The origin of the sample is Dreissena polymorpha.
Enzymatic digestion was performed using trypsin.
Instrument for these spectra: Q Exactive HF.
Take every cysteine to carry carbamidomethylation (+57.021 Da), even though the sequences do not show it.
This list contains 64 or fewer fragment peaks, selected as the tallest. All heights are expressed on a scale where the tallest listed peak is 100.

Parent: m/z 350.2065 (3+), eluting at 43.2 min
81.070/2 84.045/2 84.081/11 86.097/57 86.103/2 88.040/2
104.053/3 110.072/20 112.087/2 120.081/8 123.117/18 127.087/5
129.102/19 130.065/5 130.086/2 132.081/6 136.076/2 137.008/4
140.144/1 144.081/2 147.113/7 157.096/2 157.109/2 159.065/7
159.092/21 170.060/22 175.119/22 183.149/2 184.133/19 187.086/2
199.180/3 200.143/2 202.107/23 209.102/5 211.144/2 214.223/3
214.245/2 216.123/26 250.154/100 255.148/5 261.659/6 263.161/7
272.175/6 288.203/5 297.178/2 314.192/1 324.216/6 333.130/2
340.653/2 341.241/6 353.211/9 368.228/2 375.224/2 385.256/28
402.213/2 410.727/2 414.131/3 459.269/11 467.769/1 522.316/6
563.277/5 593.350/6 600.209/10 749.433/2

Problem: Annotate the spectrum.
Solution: 86.097 -> imm(L/I), 110.072 -> imm(H), 112.087 -> imm(R-17), 157.109 -> y1-18, 159.092 -> imm(W), 175.119 -> y1, 261.659 -> y4^2+, 272.175 -> a2, 288.203 -> y2, 297.178 -> y5^2+, 368.228 -> y3-17, 375.224 -> y7^2+, 385.256 -> y3, 522.316 -> y4, 593.350 -> y5, 749.433 -> y7

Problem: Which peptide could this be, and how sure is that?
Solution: WLGVAHPLR - 99%

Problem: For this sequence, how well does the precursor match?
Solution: Calculated m/z 350.2065 implies an error of -0.1 ppm.

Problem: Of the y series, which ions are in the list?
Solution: y1, y2, y3, y4, y5 and y7.

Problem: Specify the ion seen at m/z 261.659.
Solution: The identity of the m/z 261.659 peak is y4^2+: the last 4 residues (HPLR), charge 2+.